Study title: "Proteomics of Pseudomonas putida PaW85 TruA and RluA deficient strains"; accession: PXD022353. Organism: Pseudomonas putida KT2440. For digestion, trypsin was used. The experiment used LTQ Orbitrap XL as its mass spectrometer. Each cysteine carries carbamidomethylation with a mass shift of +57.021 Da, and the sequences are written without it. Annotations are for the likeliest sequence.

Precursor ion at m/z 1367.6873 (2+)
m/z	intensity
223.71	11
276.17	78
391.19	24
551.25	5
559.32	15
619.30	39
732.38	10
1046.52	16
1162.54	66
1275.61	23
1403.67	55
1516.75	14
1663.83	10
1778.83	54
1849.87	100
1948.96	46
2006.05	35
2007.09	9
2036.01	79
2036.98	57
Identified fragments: y2 (276.17); y3 (391.19); y5 (619.30); y6 (732.38); y9 (1162.54); y10 (1275.61); y11 (1403.67); y12 (1516.75); y13 (1663.83); y14 (1778.83); y15 (1849.87); y16 (1948.96); y17 (2036.01)
Likeliest peptide: LANGTEISVADFIQIDEWIDIDTR
Estimated probability: 99%
Competing matches: none in contention
Mods: none | Molecular formula: C121H188N30O42 | Calculated monoisotopic mass: 2733.3497 Da | Precursor mass error: +3.8 ppm | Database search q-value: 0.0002 | From protein: Elongation factor P (efp, Q88LS0) | Taxon: Pseudomonas putida | Residues the ladder does not order: L1-I7, D16-W18, D20-I21, T23-R24